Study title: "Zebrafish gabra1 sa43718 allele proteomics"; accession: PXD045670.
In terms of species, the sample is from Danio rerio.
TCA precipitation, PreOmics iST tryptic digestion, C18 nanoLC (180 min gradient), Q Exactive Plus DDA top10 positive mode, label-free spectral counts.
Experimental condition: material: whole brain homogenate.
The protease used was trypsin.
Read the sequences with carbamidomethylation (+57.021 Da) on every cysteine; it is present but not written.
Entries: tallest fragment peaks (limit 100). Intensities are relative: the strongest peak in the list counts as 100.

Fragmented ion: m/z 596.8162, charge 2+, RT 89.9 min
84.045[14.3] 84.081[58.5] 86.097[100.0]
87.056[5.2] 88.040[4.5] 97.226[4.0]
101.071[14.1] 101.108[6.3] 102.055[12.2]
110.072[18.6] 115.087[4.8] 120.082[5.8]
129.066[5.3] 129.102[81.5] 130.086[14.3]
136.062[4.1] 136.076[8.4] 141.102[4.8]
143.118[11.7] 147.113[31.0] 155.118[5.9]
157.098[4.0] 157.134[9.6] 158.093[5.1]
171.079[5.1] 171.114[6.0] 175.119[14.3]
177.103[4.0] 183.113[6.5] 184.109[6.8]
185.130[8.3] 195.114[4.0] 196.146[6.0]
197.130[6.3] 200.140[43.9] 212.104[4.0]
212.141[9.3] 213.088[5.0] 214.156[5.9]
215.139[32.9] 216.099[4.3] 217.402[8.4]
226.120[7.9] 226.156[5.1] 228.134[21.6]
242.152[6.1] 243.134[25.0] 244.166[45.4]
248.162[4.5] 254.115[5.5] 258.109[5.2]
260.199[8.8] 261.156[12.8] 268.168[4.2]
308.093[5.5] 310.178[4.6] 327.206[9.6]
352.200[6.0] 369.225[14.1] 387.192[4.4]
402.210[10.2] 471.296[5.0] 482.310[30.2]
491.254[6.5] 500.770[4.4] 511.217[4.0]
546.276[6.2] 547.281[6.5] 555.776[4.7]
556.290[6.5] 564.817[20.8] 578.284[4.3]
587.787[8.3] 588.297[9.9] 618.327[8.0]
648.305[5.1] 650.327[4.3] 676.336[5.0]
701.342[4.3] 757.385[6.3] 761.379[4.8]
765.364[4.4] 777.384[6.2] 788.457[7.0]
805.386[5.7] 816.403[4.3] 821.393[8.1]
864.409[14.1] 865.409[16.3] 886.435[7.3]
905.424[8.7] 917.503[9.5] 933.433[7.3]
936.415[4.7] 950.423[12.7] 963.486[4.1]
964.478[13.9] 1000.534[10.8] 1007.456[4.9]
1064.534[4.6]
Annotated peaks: {"y1 +K": 147.11, "y2 +I": 260.20, "y7": 788.46, "y8 +E": 917.50, "y9 +M(ox)": 1064.53, "b6": 676.34, "b7 +E": 805.39, "b8 +Q": 933.43, "y1-H2O": 129.10, "y1-NH3": 130.09, "y9-CH4SO": 1000.53, "b2-CH4SO": 212.14, "a1": 101.11, "prec-CH4SO 2+": 564.82, "prec-NH3 2+": 588.30, "immonium E-H2O": 84.05, "immonium K-NH3": 84.08, "immonium L/I": 86.10, "immonium Q": 101.07, "immonium E": 102.06}
Match: KM(ox)ESALEQIK (0.99)
Modifications: oxidation on M2; Molecular formula: C50H89N13O18S; Precursor mass error: +0.8 ppm; Cleavages seen: 7 of 9; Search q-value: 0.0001; Organism: Danio rerio; Neutral mass: 1191.618 Da
Probably co-isolated: NLVSGAASSQEK [z=2] - b2 228.13, b3 327.21, y5 578.28, y8 777.38, y9 864.41, y10 963.49